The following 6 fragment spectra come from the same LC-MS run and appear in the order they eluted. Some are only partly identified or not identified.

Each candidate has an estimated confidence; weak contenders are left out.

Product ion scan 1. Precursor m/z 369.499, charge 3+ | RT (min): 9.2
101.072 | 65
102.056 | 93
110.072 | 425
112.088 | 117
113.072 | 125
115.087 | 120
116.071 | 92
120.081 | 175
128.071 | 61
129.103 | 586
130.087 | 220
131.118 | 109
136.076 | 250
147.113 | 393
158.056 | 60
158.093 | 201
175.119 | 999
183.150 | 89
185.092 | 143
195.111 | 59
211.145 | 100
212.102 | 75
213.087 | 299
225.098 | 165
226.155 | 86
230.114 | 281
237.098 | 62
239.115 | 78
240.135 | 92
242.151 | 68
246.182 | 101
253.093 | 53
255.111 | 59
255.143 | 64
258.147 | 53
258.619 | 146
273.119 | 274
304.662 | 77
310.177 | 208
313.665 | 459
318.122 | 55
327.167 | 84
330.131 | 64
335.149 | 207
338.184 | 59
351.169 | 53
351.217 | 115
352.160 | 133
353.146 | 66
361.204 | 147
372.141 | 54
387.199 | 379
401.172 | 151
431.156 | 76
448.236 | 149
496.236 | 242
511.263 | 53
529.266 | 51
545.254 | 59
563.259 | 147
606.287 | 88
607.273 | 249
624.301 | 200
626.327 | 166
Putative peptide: DHHT(-h2o)ADLC(cam)R
Posterior probability: 65%
Not ruled out: D(-h2o)HHTADLC(cam)R [15%]
Too few site-determining ions to place the modification firmly.
Peak identities for the leading candidate: 110.072 is Imm-H | 112.088 is Imm-R-NH3 | 158.093 is y1-NH3 | 175.119 is y1 | 225.098 is a2 | 237.098 is b4++ | 253.093 is b2 | 318.122 is y2-NH3 | 330.131 is b6++ | 335.149 is y2 | 372.141 is b3-H2O | 448.236 is y3 | 496.236 is y8++ | 545.254 is y4-H2O | 563.259 is y4

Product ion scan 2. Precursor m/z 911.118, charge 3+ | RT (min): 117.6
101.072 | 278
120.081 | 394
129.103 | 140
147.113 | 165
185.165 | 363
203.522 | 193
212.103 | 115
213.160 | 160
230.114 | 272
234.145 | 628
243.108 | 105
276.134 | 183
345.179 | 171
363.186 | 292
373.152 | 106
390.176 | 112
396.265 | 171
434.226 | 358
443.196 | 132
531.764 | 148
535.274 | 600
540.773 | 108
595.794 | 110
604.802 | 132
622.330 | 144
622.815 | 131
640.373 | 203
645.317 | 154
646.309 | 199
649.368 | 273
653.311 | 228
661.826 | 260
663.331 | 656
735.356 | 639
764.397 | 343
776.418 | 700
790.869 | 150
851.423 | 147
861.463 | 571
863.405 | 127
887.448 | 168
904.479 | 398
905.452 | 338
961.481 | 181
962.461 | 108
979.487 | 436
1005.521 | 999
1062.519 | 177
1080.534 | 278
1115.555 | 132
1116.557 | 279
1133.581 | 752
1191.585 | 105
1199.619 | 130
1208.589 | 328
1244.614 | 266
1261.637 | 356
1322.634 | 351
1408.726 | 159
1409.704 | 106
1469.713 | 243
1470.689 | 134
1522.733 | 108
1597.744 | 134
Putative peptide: VIDAHLDSQTQNFQQTQIQTAESK picked at isotope +1
Posterior probability: 99%
Explained intensity: 86%
Protein's organism: Homo sapiens
Order not shown by the fragments: V1-I2, D3-L6
Peak identities: 101.072 is Imm-Q | 120.081 is Imm-F | 129.103 is y1-H2O | 147.113 is y1 | 185.165 is a2 | 212.103 is QT-H2O internal | 213.160 is b2 | 230.114 is QT internal | 234.145 is y2 | 243.108 is QN internal | 276.134 is FQ internal | 345.179 is y3-H2O | 363.186 is y3 | 390.176 is QNF internal | 434.226 is y4 | 531.764 is b10-H2O++ | 535.274 is y5 | 540.773 is b10++ | 595.794 is b11-H2O++ | 604.802 is b11++ | 622.815 is y11-NH3++ | 645.317 is y6-H2O | 646.309 is y6-NH3 | 649.368 is b6 | 653.311 is b12-NH3++ | 661.826 is b12++ | 663.331 is y6 | 735.356 is b13++ | 764.397 is b7 | 776.418 is y7 | 790.869 is b14-NH3++ | 851.423 is b8 | 863.405 is b15++ | 887.448 is y8-NH3 | 904.479 is y8 | 961.481 is b9-H2O | 962.461 is b9-NH3 | 979.487 is b9 | 1005.521 is y9 | 1062.519 is b10-H2O | 1080.534 is b10 | 1115.555 is y10-H2O | 1116.557 is y10-NH3 | 1133.581 is y10 | 1208.589 is b11 | 1244.614 is y11-NH3 | 1261.637 is y11 | 1322.634 is b12 | 1408.726 is y12 | 1469.713 is b13 | 1522.733 is y13 | 1597.744 is b14

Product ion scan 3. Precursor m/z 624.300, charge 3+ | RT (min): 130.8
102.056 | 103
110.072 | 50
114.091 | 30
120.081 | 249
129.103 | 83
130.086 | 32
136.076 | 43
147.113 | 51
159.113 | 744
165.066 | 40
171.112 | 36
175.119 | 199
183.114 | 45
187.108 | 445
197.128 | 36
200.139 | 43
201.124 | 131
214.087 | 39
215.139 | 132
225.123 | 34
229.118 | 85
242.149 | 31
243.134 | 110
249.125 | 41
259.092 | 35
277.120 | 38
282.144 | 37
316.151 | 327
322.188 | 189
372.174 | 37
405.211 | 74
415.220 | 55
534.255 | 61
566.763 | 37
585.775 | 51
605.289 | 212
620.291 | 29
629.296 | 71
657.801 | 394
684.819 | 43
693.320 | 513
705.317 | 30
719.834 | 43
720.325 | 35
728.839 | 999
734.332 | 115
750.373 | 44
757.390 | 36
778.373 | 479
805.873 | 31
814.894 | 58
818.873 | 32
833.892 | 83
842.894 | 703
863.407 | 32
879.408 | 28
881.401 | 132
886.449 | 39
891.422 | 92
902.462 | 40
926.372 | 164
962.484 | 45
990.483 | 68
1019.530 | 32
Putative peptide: no reliable match

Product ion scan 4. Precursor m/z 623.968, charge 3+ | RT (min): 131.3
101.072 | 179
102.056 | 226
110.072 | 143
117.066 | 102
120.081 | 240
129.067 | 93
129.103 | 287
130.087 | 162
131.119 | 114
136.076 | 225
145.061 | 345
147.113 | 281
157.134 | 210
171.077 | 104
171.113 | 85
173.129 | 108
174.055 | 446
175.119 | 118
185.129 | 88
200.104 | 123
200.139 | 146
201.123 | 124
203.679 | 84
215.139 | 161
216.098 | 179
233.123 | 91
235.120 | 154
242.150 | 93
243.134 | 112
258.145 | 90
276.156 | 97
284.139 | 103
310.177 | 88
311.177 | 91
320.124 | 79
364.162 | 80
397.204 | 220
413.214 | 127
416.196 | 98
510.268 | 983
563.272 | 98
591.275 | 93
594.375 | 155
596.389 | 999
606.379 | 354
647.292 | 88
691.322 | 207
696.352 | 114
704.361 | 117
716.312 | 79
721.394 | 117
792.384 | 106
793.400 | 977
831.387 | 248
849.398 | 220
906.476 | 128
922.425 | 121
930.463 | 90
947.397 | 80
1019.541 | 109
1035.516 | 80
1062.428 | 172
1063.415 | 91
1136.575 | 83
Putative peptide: SGAQATW(diox)TELPWPHEK
Posterior probability: 85%
Explained intensity: 41%
Protein's organism: Homo sapiens
Order not shown by the fragments: S1-G2, Q4-W7, T8-E9
Peak identities: 101.072 is Imm-Q | 102.056 is Imm-E | 110.072 is Imm-H | 117.066 is a2 | 129.103 is y1-H2O | 130.087 is y1-NH3 | 145.061 is b2 | 147.113 is y1 | 216.098 is b3 | 258.145 is y2-H2O | 276.156 is y2 | 364.162 is PHE internal | 397.204 is y6++ | 413.214 is y3 | 510.268 is y4 | 647.292 is PWPHE internal | 696.352 is y5 | 793.400 is y6 | 906.476 is y7 | 1136.575 is y9

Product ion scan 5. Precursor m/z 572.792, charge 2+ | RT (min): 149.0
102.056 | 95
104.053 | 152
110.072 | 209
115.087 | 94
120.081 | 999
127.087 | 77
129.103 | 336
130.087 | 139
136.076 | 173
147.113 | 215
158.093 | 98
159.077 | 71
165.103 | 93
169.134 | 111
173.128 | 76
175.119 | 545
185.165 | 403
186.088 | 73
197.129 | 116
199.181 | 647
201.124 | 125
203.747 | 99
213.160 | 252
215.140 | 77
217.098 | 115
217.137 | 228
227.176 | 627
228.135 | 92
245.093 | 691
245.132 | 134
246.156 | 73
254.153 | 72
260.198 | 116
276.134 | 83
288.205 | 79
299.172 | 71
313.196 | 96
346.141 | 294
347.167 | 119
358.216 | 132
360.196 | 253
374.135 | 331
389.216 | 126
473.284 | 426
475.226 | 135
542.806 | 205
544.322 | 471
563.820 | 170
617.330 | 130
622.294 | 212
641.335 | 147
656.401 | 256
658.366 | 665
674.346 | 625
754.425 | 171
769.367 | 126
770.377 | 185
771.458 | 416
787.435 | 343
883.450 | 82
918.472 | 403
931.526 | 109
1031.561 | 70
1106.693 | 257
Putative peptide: D(-h2o)FELNALNAR
Posterior probability: 85%
Explained intensity: 40%
Protein's organism: Homo sapiens
Order not shown by the fragments: D1-F2
Peak identities: 102.056 is Imm-E | 120.081 is Imm-F | 158.093 is y1-NH3 | 175.119 is y1 | 217.098 is a2 | 245.093 is b2 | 246.156 is y2 | 299.172 is LNA internal | 346.141 is a3 | 360.196 is y3 | 374.135 is b3 | 473.284 is y4 | 544.322 is y5 | 641.335 is y6-NH3 | 658.366 is y6 | 754.425 is y7-NH3 | 771.458 is y7

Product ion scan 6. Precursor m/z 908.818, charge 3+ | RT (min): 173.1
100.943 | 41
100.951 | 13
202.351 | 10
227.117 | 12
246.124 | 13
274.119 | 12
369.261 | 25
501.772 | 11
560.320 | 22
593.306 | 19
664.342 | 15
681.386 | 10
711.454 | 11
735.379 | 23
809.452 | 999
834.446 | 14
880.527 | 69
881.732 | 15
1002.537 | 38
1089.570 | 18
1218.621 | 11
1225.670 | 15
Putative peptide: no confident match

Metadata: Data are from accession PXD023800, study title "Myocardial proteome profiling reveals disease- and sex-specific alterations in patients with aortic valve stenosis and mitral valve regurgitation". The specimen is from Homo sapiens. Experimental condition: run type: pooled QC; method: Q Exactive HF-X, label-free data-dependent acquisition, unfractionated. Digest: trypsin. The fragmentation method was HCD.